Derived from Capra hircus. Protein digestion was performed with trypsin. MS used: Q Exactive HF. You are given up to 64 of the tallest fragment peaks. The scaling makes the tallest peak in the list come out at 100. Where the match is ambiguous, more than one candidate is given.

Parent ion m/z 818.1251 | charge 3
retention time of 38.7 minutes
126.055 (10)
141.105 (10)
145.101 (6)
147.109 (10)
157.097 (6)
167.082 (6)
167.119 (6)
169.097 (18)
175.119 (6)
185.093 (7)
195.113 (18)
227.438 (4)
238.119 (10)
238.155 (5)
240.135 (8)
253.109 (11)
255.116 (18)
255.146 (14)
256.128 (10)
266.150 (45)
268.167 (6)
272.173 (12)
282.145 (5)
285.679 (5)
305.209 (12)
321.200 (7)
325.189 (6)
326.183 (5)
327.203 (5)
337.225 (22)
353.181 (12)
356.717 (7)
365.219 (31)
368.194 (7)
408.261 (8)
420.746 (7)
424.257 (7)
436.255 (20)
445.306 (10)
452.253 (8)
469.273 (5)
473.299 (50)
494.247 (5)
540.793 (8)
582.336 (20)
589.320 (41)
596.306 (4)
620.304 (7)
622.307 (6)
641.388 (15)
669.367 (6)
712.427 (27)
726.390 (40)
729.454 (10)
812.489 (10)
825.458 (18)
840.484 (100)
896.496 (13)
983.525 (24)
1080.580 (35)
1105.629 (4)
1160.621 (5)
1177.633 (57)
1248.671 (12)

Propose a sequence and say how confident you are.
[iTRAQ8plex]-PAPAAQPPAVAPPSAVGSPAAAPR - almost certain

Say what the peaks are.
{"internal-VG": 157.097, "internal-PS-H2O": 167.082, "internal-PP-CO": 167.119, "internal-AP": 169.097, "y1": 175.119, "internal-PS": 185.093, "internal-PP": 195.113, "internal-PSA-H2O": 238.119, "internal-APA": 240.135, "y2-NH3": 255.146, "internal-PSA": 256.128, "internal-PPA": 266.150, "internal-PAV": 268.167, "y2": 272.173, "internal-PPS": 282.145, "y3-NH3": 326.183, "internal-APPS": 353.181, "internal-PPAV": 365.219, "internal-PAAQ": 368.194, "internal-PPAVA": 436.255, "a2": 445.306, "internal-PPSAV": 452.253, "b2": 473.299, "y12++": 540.793, "y6": 582.336, "y13++": 589.320, "b4": 641.388, "y7": 669.367, "b5": 712.427, "y8": 726.390, "a6": 812.489, "y9": 825.458, "b6": 840.484, "y10": 896.496, "y11": 983.525, "y12": 1080.580, "b9": 1105.629, "y13": 1177.633, "y14": 1248.671}

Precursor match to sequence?
We calculate m/z 818.1253, so the error is -0.3 ppm.

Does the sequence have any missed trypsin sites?
None present.